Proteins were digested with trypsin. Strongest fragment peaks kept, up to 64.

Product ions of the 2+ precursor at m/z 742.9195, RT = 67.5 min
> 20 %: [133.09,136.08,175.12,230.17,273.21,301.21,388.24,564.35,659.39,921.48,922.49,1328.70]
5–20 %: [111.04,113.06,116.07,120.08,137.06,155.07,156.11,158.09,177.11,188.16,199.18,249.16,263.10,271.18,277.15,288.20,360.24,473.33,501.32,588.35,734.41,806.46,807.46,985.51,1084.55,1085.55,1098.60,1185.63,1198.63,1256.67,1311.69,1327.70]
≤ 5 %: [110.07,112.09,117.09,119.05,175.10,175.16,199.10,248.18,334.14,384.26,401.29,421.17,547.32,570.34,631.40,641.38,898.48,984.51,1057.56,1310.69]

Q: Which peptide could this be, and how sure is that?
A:
1) [+229.1629]-ASLSAFDYLIR - 99%

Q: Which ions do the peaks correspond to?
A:
564.35,y4
175.12,y1
230.17,cleaved tag
136.08,immonium Y
921.48,b7
301.21,b1
388.24,b2
659.39,b5
273.21,a1
588.35,b4
120.08,immonium F
271.18,y2-NH3
501.32,b3
158.09,y1-NH3
473.33,a3
277.15,internal YL
1084.55,b8
263.10,internal FD
360.24,a2
807.46,b6+i
288.20,y2
806.46,b6
249.16,internal YL-CO
112.09,immonium R-NH3
384.26,y3-NH3
570.34,b4-H2O
334.14,internal AFD
547.32,y4-NH3
401.29,y3
641.38,b5-H2O
984.51,y8
421.17,internal SAFD
631.40,a5